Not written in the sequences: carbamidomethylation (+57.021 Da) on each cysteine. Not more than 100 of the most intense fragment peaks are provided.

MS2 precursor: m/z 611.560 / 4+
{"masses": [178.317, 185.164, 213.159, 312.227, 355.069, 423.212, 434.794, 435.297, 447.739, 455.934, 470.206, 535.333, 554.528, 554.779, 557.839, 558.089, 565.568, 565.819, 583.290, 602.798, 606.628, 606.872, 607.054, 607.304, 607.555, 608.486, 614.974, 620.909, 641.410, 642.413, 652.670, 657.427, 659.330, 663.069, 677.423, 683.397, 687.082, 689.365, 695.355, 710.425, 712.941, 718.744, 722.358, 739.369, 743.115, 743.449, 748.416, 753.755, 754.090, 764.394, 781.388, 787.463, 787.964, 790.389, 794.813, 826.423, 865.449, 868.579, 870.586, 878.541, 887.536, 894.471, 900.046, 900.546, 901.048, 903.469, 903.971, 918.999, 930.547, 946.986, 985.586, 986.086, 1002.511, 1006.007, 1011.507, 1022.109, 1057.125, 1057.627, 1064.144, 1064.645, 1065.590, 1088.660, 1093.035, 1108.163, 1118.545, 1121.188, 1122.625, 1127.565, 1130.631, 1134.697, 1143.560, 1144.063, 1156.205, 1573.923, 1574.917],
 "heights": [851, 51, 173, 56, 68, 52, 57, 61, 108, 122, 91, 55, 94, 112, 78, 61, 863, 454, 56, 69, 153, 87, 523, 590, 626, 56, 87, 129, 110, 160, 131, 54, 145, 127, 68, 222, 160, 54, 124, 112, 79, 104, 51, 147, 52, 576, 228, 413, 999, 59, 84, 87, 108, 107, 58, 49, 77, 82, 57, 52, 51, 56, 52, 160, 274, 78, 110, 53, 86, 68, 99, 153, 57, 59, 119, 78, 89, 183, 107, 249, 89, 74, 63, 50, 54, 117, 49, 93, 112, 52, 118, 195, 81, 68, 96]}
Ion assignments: 614.974 (y16+++), 652.670 (y17+++), 695.355 (y19+++), 554.528 (y20++++), 423.212 (z3+), 865.449 (z7+), 1002.511 (z8+), 659.330 (z11++), 1006.007 (z18++), 689.365 (c7+), 826.423 (c8+), 1127.565 (c11+), 790.389 (c15++), 903.469 (c17++), 946.986 (c18++), 1011.507 (c19++), 1093.035 (c20++), 1143.560 (c21++), 1118.545 (z9+H+), 470.206 (b5-H2O+), 583.290 (b6-H2O+), 607.054 (precursor-H2O++++), 607.304 (precursor-NH3++++), 554.779 (y20++++ 13C), 607.555 (precursor-NH3++++ 13C), 903.971 (c17++ 13C), 1144.063 (c21++ 13C)
Proposed sequence: EVMGAIAHFPGTVDHILSEYTR - 99%
Modifications: none | Formula: C109H167N29O33S | Backbone bonds with an ion: 15 of 21 | Precursor neutral mass: 2442.211 Da | Residues the ladder does not order: E1-V2, F9-G11, T12-D14

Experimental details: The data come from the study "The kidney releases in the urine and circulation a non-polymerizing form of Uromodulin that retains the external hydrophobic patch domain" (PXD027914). Protein digestion was performed with trypsin. Fragmentation: EThcD.